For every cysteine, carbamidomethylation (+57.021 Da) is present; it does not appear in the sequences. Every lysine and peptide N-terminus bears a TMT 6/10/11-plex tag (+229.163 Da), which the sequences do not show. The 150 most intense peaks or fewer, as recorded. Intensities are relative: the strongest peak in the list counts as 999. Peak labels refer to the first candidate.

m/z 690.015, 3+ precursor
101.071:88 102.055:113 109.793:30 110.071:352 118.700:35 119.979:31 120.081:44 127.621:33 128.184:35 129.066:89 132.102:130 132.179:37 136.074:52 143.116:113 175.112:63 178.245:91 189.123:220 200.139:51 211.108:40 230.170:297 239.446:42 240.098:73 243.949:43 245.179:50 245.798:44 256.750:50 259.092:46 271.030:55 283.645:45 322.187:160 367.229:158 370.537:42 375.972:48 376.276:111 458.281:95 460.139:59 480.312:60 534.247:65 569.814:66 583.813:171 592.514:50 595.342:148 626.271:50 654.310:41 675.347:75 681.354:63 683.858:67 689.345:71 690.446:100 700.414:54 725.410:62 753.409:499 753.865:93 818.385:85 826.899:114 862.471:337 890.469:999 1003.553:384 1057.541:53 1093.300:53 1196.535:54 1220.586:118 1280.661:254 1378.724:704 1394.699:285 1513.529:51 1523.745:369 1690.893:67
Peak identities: 132.102 [y1] | 189.123 [y2] | 367.229 [b1] | 480.312 [b2] | 595.342 [b3] | 753.409 [b5] | 890.469 [b6] | 1003.553 [b7] | 583.813 [b8++] | 1280.661 [b9] | 1394.699 [b10] | 1523.745 [b11] | 826.899 [b12++] | 753.865 [b11-NH3++] | 818.385 [b12-NH3++] | 725.410 [a5] | 862.471 [a6] | 259.092 [int(EE)] | 322.187 [int(AHL)] | 101.071 [imm(Q)] | 102.055 [imm(E)] | 110.071 [imm(H)] | 136.074 [imm(Y)] | 230.170 [whole tag]
Rank 1: HIDSAHLYNNEEQVGL, probability 99%
Modifications: only the fixed ones | Elemental formula: C87[13C]4H139N24[15N]O30 | Calculated mass: 2067.0224 Da | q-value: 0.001 | Observed mass: 2067.023 Da

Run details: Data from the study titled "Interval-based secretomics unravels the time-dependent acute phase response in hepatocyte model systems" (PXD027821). The biological source of the sample is Homo sapiens. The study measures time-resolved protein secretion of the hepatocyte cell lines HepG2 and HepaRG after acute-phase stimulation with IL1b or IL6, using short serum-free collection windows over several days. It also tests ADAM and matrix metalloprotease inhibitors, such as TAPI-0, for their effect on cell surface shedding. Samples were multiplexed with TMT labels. Recorded for this sample: material: secretome (cell culture supernatant). Enzymatic digestion was performed using trypsin. Instrument: Q Exactive.